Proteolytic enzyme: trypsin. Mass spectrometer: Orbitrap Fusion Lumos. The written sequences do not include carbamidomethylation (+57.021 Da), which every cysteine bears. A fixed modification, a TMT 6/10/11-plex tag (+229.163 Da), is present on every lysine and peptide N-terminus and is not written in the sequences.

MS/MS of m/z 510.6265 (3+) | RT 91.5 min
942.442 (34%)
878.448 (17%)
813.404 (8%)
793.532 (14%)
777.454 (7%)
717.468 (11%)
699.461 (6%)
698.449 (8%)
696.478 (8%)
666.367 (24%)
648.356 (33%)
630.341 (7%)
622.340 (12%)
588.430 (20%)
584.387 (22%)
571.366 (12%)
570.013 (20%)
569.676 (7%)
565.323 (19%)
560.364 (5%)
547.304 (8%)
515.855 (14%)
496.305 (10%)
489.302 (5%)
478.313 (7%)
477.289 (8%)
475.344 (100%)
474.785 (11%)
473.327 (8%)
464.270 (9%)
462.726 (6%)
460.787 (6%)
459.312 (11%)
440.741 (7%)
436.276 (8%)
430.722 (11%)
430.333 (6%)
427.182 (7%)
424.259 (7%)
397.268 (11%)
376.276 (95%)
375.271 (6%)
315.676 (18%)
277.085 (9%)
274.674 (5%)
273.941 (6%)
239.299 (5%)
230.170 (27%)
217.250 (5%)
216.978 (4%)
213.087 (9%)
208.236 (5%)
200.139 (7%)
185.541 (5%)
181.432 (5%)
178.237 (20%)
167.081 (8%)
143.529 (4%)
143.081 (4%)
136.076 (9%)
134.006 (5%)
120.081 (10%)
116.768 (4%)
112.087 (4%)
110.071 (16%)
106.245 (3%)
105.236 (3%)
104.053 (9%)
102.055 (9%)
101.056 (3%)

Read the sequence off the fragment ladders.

The precursor has m/z 510.6265 and charge 3+, which gives a neutral mass of 1528.858 Da.

Reading the y ions from the C-terminus, with water plus a proton (19.018) as the start:
y1 376.276: +357.258 = K(+229.16)
y2 475.344: +99.068 = V
y3 588.430: +113.086 = L/I
y4 717.468: +129.038 = E
From the last y ion up to MH+: 812.40 = residues not identified by this step

Beginning at a proton (1.007), read the b ions from the N-terminus:
b2 464.270: +463.263 = a gap, perhaps A + Y, or F + S, or H + P, after taking off the terminal +229.16
b3 565.323: +101.053 = T
b4 666.367: +101.044 = T
b5 813.404: +147.037 = M(+15.99)
b6 942.442: +129.038 = E
How far from the last b ion to MH+ minus water? 569.41 = residues not identified by this step

Reading, N- to C-terminus: [gap 463.263]TTM[Oxidation]ELVK (unresolved stretches are given as masses). Read L as L or I.

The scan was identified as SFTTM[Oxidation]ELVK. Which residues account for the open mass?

Gap 463.263 -> [TMT6plex]-SF (463.263)
Peptide mass: 1528.858 Da (calculated).

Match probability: 0.99
Fragment ions: 376.276 is y1+, 475.344 is y2+, 588.430 is y3+, 717.468 is y4+, 464.270 is b2+, 565.323 is b3+, 666.367 is b4+, 813.404 is b5+, 942.442 is b6+, 699.461 is y4-H2O+, 547.304 is b3-H2O+, 648.356 is b4-H2O+, 878.448 is b6-CH4SO+, 436.276 is a2+, 277.085 is M[Oxidation]E internal, 102.055 is immonium E, 104.053 is immonium M, 120.081 is immonium F, 230.170 is intact tag